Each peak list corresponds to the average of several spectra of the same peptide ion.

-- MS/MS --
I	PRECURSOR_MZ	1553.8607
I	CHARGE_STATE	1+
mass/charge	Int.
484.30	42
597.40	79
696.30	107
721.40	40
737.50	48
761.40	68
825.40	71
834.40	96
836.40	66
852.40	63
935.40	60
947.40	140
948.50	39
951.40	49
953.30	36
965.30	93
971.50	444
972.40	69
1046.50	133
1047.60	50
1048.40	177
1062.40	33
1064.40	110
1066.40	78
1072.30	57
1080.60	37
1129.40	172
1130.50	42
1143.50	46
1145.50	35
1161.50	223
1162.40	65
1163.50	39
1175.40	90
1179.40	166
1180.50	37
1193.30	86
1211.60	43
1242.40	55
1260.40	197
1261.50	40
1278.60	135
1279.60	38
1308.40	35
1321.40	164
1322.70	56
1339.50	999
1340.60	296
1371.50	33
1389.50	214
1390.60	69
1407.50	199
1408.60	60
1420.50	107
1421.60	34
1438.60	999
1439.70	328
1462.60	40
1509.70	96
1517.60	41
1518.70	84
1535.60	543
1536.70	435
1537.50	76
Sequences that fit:
  DVPLGTPLC[Carbamidomethyl]IIVEK	99%
Modified residues: carbamidomethylation on C9 | Molecular formula: C70H120N16O21S | Share of listed intensity explained: 65% | Protein: Dihydrolipoyllysine-residue acetyltransferase component of pyruvate dehydrogenase complex, mitochondrial (Dlat, P08461) | Position in protein: 273-286 | Order not shown by the fragments: P3-L4, G5-T6, P7-I11
Identified fragments:
971.50 y8
1129.40 y10
1339.50 y12
1438.60 y13
1179.40 b11
1278.60 b12
1407.50 b13
1420.50 y13-H2O
1048.40 b10-H2O
1161.50 b11-H2O
1260.40 b12-H2O
1389.50 b13-H2O
1535.60 precursor-H2O
972.40 y8 iso1
1130.50 y10 iso1
1162.40 b11-H2O iso1
1180.50 b11 iso1
1261.50 b12-H2O iso1
1279.60 b12 iso1
1340.60 y12 iso1
1390.60 b13-H2O iso1
1408.60 b13 iso1
1421.60 y13-H2O iso1
1439.70 y13 iso1

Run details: The sample was obtained from Rattus norvegicus. Fragment ions were generated by CID. Expect fragment mass errors of up to 0.5 m/z.